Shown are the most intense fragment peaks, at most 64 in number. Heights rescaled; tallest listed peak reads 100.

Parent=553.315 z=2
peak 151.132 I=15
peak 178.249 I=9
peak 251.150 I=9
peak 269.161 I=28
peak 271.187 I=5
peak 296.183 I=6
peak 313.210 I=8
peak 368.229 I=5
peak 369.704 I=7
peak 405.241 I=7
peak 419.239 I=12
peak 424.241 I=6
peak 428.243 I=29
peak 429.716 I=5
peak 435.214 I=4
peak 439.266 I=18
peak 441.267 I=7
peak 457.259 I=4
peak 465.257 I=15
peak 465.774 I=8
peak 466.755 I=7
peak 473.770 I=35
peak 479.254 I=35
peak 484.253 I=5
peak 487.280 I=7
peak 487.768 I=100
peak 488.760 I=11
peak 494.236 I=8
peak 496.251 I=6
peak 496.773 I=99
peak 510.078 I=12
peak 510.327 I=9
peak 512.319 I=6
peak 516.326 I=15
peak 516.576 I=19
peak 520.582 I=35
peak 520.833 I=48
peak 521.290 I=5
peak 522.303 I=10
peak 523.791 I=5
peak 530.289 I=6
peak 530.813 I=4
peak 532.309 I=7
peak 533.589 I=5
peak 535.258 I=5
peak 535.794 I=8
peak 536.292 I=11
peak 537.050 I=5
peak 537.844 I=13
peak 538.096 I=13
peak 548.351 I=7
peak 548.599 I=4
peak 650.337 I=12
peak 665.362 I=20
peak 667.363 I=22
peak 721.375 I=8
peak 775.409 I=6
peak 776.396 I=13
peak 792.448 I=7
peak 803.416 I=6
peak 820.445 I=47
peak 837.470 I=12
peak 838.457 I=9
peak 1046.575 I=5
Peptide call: RRQPEAVHL
Estimated confidence: 99%
PTMs: none
Molecular formula: C47H80N18O13
Matched intensity: 42%
Cleavages seen: 6 of 8
Source protein: Nuclear pore complex protein Nup205 (NUP205, Q92621)
Location: 30-38
Protein's organism: Homo sapiens
Precursor neutral mass: 1104.615 Da
Order not fixed by the main ion series: P4-E5
What each peak is:
* 251.150 = y2-H2O
* 269.161 = y2
* 296.183 = b2-NH3
* 313.210 = b2
* 368.229 = y3
* 369.704 = b6^2
* 419.239 = b7^2
* 424.241 = b3-NH3
* 439.266 = y4
* 441.267 = b3
* 466.755 = y8-NH3^2
* 479.254 = b8-NH3^2
* 487.768 = b8^2
* 521.290 = b4-NH3
* 650.337 = b5-NH3
* 665.362 = y6
* 667.363 = b5
* 721.375 = b6-NH3
* 775.409 = y7-H2O
* 776.396 = y7-NH3
* 820.445 = b7-NH3
* 837.470 = b7

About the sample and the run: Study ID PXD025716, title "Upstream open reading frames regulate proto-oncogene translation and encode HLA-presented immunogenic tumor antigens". This one is from Homo sapiens. The peptides went into the measurement without being digested by a protease. Note that fragmentation was by CID.